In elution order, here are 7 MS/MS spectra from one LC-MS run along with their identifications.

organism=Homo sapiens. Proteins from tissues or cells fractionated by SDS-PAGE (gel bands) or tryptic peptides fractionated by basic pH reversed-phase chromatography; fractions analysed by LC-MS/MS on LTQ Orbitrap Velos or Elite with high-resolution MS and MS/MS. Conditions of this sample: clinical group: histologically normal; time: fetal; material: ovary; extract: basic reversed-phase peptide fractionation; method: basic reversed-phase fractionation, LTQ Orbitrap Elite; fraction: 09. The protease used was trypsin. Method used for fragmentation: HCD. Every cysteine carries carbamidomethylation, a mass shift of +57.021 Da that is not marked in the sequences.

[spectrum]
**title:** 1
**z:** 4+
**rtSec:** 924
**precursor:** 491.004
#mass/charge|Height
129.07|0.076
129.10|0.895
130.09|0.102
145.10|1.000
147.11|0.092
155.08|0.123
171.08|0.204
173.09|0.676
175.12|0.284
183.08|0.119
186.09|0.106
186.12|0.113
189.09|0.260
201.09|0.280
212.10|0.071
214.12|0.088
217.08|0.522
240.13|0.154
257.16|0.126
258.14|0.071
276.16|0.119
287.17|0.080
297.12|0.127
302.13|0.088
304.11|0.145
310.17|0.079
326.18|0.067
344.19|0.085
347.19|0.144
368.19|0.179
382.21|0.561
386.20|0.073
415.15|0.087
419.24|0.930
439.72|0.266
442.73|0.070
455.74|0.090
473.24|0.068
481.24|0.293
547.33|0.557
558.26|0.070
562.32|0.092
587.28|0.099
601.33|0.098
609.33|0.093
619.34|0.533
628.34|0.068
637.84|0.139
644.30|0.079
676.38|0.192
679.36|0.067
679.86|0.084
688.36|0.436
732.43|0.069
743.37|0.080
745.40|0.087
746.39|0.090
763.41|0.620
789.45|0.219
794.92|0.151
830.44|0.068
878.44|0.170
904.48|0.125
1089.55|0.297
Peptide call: TAEAGGVTGKGQDGIGSKAEK (confidence 99%)
Peaks accounted for: {"147.11": "y1", "276.16": "y2", "347.19": "y3", "562.32": "y5", "619.34": "y6", "310.17": "y6++", "732.43": "y7", "789.45": "y8", "904.48": "y9", "1089.55": "y11", "609.33": "y12++", "637.84": "y13++", "688.36": "y14++", "794.92": "y17++", "830.44": "y18++", "173.09": "b2", "302.13": "b3", "129.10": "y1-H2O", "130.09": "y1-NH3", "258.14": "y2-H2O", "601.33": "y6-H2O", "679.36": "y14-H2O++", "155.08": "b2-H2O", "145.10": "a2", "186.09": "internal-AGG", "214.12": "internal-GGV", "287.17": "internal-TGK", "344.19": "internal-TGKG", "679.86": "y14-H2O++ 13C"}

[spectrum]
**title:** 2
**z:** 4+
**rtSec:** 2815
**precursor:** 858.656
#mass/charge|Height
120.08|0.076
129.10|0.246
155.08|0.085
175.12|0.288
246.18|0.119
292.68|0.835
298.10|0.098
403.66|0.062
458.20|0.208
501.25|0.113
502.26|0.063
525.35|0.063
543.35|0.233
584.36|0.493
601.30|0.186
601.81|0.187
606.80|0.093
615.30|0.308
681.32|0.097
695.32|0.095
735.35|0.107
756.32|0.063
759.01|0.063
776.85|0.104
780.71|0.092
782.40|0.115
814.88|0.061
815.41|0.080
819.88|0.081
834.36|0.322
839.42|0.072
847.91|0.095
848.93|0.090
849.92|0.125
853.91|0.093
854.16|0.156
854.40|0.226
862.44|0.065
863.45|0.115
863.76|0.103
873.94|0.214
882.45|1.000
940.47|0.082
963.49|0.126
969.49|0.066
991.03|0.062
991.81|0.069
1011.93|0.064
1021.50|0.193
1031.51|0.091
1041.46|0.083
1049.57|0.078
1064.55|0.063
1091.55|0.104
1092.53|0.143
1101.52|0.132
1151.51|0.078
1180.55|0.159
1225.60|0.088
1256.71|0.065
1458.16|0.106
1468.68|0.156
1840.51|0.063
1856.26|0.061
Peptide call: RGEDYLKETHCYDPGSNTWHTLADGPVRR isolated at M+1 (confidence 90%)
Peaks accounted for: {"175.12": "y1", "584.36": "y5", "292.68": "y5++", "882.45": "y16++", "1021.50": "y18++", "1101.52": "y19++", "991.81": "y25+++", "458.20": "b4", "862.44": "b7", "1092.53": "b9", "615.30": "b10++", "695.32": "b11++", "776.85": "b12++", "834.36": "b13++", "1011.93": "b17++", "873.94": "y16-NH3++", "853.91": "prec-H2O++++", "854.16": "prec-NH3++++", "155.08": "internal-PG", "298.10": "internal-HC", "854.40": "prec-NH3++++ 13C", "863.45": "b7 13C"}

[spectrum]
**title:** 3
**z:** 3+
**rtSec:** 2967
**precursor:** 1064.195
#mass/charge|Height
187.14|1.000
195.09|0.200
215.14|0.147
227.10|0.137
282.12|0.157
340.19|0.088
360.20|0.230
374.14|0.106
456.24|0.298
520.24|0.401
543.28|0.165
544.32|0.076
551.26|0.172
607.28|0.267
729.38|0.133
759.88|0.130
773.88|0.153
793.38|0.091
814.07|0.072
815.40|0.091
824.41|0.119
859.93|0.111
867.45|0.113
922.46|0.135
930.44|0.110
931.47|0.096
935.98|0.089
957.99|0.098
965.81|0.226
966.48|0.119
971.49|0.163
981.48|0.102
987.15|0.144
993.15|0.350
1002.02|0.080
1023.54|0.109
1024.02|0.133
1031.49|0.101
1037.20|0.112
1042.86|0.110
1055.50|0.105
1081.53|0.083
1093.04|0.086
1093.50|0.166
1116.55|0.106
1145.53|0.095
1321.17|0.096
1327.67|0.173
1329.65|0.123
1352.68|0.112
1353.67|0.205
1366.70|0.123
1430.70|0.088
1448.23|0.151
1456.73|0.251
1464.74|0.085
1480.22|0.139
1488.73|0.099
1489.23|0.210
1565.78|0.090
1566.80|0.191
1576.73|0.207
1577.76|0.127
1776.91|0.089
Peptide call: TIPELSVRPSELEDGHTALNTHSVSPM[Oxidation]EK (confidence 90%)
Peaks accounted for: {"520.24": "y4", "607.28": "y5", "793.38": "y7", "930.44": "y8", "1031.49": "y9", "1145.53": "y10", "1329.65": "y12", "1430.70": "y13", "1488.73": "y27++", "215.14": "b2", "1566.80": "b14", "931.47": "b17++", "1023.54": "b19++", "456.24": "y4-CH4SO", "543.28": "y5-CH4SO", "729.38": "y7-CH4SO", "1081.53": "y10-CH4SO", "1366.70": "y13-CH4SO", "1456.73": "y27-CH4SO++", "1480.22": "y27-NH3++", "922.46": "b17-H2O++", "957.99": "b18-H2O++", "1327.67": "b25-NH3++", "187.14": "a2", "1042.86": "prec-CH4SO+++", "340.19": "internal-IPE", "374.14": "internal-PM[Oxidation]E", "1489.23": "y27++ 13C"}

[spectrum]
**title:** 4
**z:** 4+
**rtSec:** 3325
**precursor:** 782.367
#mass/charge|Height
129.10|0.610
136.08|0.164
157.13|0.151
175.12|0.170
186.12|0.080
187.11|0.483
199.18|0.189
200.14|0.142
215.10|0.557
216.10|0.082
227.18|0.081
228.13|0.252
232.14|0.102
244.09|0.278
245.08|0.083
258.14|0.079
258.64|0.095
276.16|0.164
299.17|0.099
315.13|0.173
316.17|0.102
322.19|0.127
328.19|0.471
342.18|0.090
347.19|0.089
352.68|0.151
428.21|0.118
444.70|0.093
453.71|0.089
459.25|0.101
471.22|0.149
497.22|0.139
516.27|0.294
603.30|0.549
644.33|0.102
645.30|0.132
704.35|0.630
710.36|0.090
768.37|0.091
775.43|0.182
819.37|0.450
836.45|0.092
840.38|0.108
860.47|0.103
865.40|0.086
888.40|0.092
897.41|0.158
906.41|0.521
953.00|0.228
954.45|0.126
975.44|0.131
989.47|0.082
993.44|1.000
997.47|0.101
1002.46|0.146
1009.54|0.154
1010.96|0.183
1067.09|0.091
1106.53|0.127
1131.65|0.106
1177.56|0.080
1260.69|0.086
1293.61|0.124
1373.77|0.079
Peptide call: [Carbamyl]-AINEAYKEDYHKSLEDALSSDTSGHFR (confidence 99%)
Peaks accounted for: {"175.12": "y1", "322.19": "y2", "459.25": "y3", "516.27": "y4", "258.64": "y4++", "603.30": "y5", "704.35": "y6", "352.68": "y6++", "819.37": "y7", "906.41": "y8", "453.71": "y8++", "993.44": "y9", "497.22": "y9++", "1106.53": "y10", "1177.56": "y11", "228.13": "b2", "342.18": "b3", "471.22": "b4", "975.44": "b16++", "1010.96": "b17++", "888.40": "y8-H2O", "444.70": "y8-H2O++", "1002.46": "b17-NH3++", "200.14": "a2", "216.10": "internal-NE-CO", "244.09": "internal-NE", "245.08": "internal-ED", "258.14": "internal-KE", "315.13": "internal-NEA", "428.21": "internal-INEA", "136.08": "imm(Y)"}
Looks chimeric with: DVIIADCGKIEVEKPFAIAKE/3 at m/z 782.42, with b2 215.10, y2 276.16, b3 328.19, y3 347.19, y7 775.43, y11 1260.69, y12 1373.77

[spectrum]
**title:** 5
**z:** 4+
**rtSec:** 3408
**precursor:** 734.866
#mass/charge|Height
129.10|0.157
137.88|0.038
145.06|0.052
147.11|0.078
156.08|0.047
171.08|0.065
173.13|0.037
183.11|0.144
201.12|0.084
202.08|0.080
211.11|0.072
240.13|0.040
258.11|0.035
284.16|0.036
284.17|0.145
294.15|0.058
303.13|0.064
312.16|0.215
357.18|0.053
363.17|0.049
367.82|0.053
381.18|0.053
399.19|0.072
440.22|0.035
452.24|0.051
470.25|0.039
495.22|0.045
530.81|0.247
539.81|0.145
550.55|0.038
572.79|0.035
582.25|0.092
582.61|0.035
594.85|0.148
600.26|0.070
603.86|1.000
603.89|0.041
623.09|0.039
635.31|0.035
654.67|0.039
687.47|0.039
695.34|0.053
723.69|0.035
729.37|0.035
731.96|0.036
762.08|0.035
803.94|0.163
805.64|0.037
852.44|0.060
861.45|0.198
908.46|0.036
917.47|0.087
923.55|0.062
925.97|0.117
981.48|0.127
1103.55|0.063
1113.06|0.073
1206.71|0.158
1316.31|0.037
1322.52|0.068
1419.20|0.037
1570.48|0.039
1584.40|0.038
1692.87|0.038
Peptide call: [Gln->pyro-Glu]-QVTSNSLSGTQEDGLDDPRLEKLWHK (confidence 90%)
Peaks accounted for: {"147.11": "y1", "284.17": "y2", "470.25": "y3", "1206.71": "y9", "603.86": "y9++", "803.94": "y13++", "861.45": "y14++", "925.97": "y15++", "211.11": "b2", "312.16": "b3", "399.19": "b4", "600.26": "b6", "129.10": "y1-H2O", "452.24": "y3-H2O", "594.85": "y9-H2O++", "852.44": "y14-H2O++", "917.47": "y15-NH3++", "981.48": "y16-NH3++", "1103.55": "y19-H2O++", "294.15": "b3-H2O", "381.18": "b4-H2O", "495.22": "b5-H2O", "582.25": "b6-H2O", "695.34": "b7-H2O", "183.11": "a2", "284.16": "a3", "145.06": "internal-SG", "173.13": "internal-VT-CO", "201.12": "internal-VT", "202.08": "internal-SN", "258.11": "internal-QE", "303.13": "internal-TSN"}

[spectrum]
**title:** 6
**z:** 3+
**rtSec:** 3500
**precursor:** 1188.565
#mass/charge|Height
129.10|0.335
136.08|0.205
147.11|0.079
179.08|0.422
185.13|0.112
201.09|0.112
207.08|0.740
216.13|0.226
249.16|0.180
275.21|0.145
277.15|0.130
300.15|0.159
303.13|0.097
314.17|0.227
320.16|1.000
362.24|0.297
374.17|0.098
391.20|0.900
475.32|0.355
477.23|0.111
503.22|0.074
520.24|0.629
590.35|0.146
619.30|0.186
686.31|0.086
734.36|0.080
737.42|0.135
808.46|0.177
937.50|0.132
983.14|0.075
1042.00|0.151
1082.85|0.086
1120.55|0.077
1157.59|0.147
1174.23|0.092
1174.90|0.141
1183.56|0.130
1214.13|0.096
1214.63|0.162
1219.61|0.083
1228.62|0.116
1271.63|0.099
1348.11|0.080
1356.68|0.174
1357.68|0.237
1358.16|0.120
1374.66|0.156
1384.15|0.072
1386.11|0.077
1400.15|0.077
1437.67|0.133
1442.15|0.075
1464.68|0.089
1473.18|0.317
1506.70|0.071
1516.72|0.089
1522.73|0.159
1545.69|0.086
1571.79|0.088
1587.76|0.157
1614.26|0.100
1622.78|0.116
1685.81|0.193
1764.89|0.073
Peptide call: [Carbamyl]-YLAEVACGDDRKQTIDNSQGAYQEAFDISKK (confidence 99%)
Peaks accounted for: {"147.11": "y1", "275.21": "y2", "362.24": "y3", "475.32": "y4", "590.35": "y5", "737.42": "y6", "808.46": "y7", "937.50": "y8", "1228.62": "y10", "1356.68": "y12", "1685.81": "y15", "1214.13": "y21++", "1271.63": "y22++", "1437.67": "y25++", "1473.18": "y26++", "1522.73": "y27++", "1622.78": "y29++", "207.08": "b1", "320.16": "b2", "391.20": "b3", "520.24": "b4", "619.30": "b5", "129.10": "y1-H2O", "734.36": "y13-NH3++", "1464.68": "y26-NH3++", "1614.26": "y29-NH3++", "179.08": "a1", "185.13": "internal-LA", "201.09": "internal-AE", "216.13": "internal-SK", "300.15": "internal-AEV", "314.17": "internal-LAE", "136.08": "imm(Y)", "1214.63": "y21++ 13C", "1357.68": "y12 13C"}

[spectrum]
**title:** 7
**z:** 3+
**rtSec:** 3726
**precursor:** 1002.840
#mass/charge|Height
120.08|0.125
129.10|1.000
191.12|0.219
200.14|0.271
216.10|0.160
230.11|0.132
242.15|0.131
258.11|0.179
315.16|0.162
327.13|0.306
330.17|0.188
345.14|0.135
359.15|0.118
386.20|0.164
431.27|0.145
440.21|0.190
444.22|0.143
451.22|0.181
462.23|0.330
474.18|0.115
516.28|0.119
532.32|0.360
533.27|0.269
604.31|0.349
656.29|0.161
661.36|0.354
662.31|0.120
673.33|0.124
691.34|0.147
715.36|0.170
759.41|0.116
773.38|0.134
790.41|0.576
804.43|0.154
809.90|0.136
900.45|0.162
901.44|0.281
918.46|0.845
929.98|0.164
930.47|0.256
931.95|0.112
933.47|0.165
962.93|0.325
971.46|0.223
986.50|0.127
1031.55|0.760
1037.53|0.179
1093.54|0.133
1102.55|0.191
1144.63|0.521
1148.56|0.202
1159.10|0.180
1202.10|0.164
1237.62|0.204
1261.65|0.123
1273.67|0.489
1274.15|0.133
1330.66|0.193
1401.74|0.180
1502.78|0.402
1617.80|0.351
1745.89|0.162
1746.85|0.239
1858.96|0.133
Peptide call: FAKDAASLESQLQDTQELLQEETRQK (confidence 99%)
Peaks accounted for: {"431.27": "y3", "532.32": "y4", "661.36": "y5", "790.41": "y6", "918.46": "y7", "1031.55": "y8", "516.28": "y8++", "1144.63": "y9", "1273.67": "y10", "1401.74": "y11", "1502.78": "y12", "1617.80": "y13", "1745.89": "y14", "1858.96": "y15", "929.98": "y15++", "1037.53": "y17++", "1202.10": "y20++", "1237.62": "y21++", "1330.66": "y23++", "462.23": "b4", "533.27": "b5", "604.31": "b6", "691.34": "b7", "804.43": "b8", "933.47": "b9", "1148.56": "b11", "1261.65": "b12", "931.95": "b17++", "129.10": "y1-H2O", "773.38": "y6-NH3", "900.45": "y7-H2O", "901.44": "y7-NH3", "451.22": "y7-NH3++", "1093.54": "y18-NH3++", "444.22": "b4-H2O", "673.33": "b7-H2O", "191.12": "a2", "200.14": "internal-AK", "216.10": "internal-SQ", "230.11": "internal-TQ", "242.15": "internal-QL", "258.11": "internal-QE", "315.16": "internal-AKD", "327.13": "internal-ESQ-H2O", "330.17": "internal-SLE", "345.14": "internal-ESQ", "359.15": "internal-TQE", "386.20": "internal-AKDA", "120.08": "imm(F)"}